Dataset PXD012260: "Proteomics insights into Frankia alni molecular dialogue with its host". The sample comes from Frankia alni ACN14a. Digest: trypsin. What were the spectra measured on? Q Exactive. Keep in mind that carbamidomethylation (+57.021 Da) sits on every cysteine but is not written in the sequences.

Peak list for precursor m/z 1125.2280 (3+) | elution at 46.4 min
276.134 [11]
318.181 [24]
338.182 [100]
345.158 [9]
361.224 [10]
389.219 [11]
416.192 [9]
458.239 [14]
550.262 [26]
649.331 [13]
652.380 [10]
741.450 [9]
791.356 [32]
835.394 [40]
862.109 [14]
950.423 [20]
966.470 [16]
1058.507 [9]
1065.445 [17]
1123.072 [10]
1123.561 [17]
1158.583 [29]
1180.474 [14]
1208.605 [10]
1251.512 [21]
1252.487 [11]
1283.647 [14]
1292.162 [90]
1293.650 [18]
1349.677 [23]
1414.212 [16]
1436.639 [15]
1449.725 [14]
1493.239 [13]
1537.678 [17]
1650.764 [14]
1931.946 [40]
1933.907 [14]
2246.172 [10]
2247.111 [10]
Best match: IGFASAEDPAVAANKPAILTGKADDDGEVPDYR (confidence 99%)
Mods: none; Elemental formula: C147H229N39O52; Error: +4.4 ppm; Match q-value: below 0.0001; Protein: Beta sliding clamp (dnaN, Q0RUQ2); Neutral mass: 3372.662 Da; Residues the ladder does not order: I1-F3, P9-V11, A13-K15, P16-I18, G21-K22, G27-E28, P30-D31, Y32-R33
Peaks accounted for:
y2	338.182
y25 2+	1292.162
y18	1931.946
y7	835.394
b8	791.356
y22 2+	1158.583
y4	550.262
b3	318.181
y26 2+	1349.677
y11	1251.512
y8	950.423
y9	1065.445
y14	1537.678
y18 2+	966.470
y27 2+	1414.212
y13	1436.639
y25-NH3 2+	1283.647
y15	1650.764
y10	1180.474
y28 2+	1449.725
b5-H2O	458.239
y29 2+	1493.239
y5	649.331
int(GFA)	276.134
b4	389.219
a4	361.224
y21 2+	1123.072
b11	1058.507